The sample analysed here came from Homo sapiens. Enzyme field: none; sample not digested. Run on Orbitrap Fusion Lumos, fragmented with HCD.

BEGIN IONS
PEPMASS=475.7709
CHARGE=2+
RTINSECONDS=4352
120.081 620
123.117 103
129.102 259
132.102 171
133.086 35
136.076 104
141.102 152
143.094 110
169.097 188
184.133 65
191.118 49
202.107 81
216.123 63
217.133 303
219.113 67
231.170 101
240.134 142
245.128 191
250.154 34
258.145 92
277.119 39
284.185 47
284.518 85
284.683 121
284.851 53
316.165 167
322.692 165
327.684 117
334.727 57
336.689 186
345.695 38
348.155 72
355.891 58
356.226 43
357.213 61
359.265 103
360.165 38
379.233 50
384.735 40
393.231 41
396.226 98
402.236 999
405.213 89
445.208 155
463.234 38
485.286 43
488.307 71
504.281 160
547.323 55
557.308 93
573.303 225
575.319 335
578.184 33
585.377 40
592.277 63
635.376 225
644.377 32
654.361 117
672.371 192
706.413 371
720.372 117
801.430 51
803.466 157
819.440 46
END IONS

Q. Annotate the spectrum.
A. 132.102 y(1)+ +L, 231.170 y(2)+ +V, 359.265 y(3)+ +K, 488.307 y(4)+ +E, 635.376 y(5)+ +F, 706.413 y(6)+ +A, 803.466 y(7)+ +P, 402.236 y(7)++, 245.128 b(2)+ +FP, 316.165 b(3)+ +A, 463.234 b(4)+ +F, 592.277 b(5)+ +E, 720.372 b(6)+ +K, 819.440 b(7)+ +V, 393.231 y(7)-H2O++, 801.430 b(7)-H2O+, 217.133 a(2)+, 141.102 int PA-CO, 169.097 int PA, 191.118 int AF-CO, 219.113 int AF, 240.134 int EK-H2O, 258.145 int EK, 277.119 int FE, 348.155 int AFE, 357.213 int EKV, 405.213 int FEK, 445.208 int PAFE, 504.281 int FEKV, 573.303 int PAFEK, 672.371 int PAFEKV, 120.081 F immonium

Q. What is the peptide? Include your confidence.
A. FPAFEKVL (confidence 0.99)